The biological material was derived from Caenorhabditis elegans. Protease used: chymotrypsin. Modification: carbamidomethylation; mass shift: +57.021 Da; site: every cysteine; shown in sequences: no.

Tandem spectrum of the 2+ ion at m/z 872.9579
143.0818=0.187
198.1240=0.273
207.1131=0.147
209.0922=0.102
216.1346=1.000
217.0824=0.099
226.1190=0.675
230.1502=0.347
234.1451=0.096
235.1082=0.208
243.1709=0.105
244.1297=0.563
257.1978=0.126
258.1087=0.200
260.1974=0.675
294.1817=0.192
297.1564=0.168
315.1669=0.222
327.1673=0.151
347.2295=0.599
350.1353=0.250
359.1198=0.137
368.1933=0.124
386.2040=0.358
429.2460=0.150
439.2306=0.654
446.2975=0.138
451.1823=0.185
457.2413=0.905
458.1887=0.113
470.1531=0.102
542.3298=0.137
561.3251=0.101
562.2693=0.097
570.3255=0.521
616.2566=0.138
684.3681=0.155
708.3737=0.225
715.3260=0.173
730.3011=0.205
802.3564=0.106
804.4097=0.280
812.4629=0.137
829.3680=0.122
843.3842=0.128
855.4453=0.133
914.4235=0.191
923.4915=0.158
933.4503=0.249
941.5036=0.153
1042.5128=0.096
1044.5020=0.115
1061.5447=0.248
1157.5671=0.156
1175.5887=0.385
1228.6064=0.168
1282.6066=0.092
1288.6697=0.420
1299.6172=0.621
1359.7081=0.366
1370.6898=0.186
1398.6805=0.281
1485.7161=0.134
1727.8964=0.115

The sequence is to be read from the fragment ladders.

The precursor, m/z 872.9579 with charge state 2+, has neutral mass 1743.901 Da.

The y-ion series, read from the C-terminus, with a start of 19.018 (water plus a proton):
y2 260.1974: +241.1796 = a gap (could be K + L/I, in either order)
y3 347.2295: +87.0321 = S
y4 446.2975: +99.0680 = V
y5 561.3251: +115.0276 = D
y? 804.4097: +243.0846 = a gap (could be D + Q, or E + N, or G + W, in either order)
y? 933.4503: +129.0406 = E
y? 1061.5447: +128.0944 = K
y? 1175.5887: +114.0440 = N
y? 1288.6697: +113.0810 = L/I
y? 1359.7081: +71.0384 = A
Delta (MH+ - last y): 385.20 = an unresolved gap

b series, read from the N-terminus, beginning at a proton (1.007):
b2 143.0818: +142.0745 = a gap consistent with A + A
b3 258.1087: +115.0269 = D
b4 386.2040: +128.0953 = K
b5 457.2413: +71.0373 = A
b6 570.3255: +113.0842 = L/I
b7 684.3681: +114.0426 = N
b8 812.4629: +128.0948 = K
b9 941.5036: +129.0407 = E
b? 1299.6172: +358.1136 = an unresolved gap
b? 1398.6805: +99.0633 = V
b? 1485.7161: +87.0356 = S
Spacing between the final b ion and MH+ minus water: 241.18 = a gap (could be K + L/I, in either order)

That gives [142.0745 Da]DKALNKE[243.0846 Da]DVS[241.1796 Da]; these steps do not settle the rest. I and L are not distinguished.

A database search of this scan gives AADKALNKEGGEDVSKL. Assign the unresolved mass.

142.0745: AA, 142.074 by calculation
243.0846: GGE, 243.086 by calculation
241.1796: KL, 241.179 by calculation
The whole peptide comes to 1743.900 Da, against 1743.901 measured.

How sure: very strong
Peak assignments: 143.0818 -> b2, 198.1240 -> SK-H2O internal, 216.1346 -> SK internal, 243.1709 -> y2-NH3, 244.1297 -> DK internal, 258.1087 -> b3, 260.1974 -> y2, 315.1669 -> ADK internal, 347.2295 -> y3, 359.1198 -> GGED internal, 368.1933 -> b4-H2O, 386.2040 -> b4, 429.2460 -> a5, 439.2306 -> b5-H2O, 446.2975 -> y4, 457.2413 -> b5, 542.3298 -> a6, 561.3251 -> y5, 570.3255 -> b6, 684.3681 -> b7, 804.4097 -> y8, 812.4629 -> b8, 923.4915 -> b9-H2O, 933.4503 -> y9, 941.5036 -> b9, 1061.5447 -> y10, 1175.5887 -> y11, 1288.6697 -> y12, 1299.6172 -> b13, 1359.7081 -> y13, 1370.6898 -> a14, 1398.6805 -> b14, 1485.7161 -> b15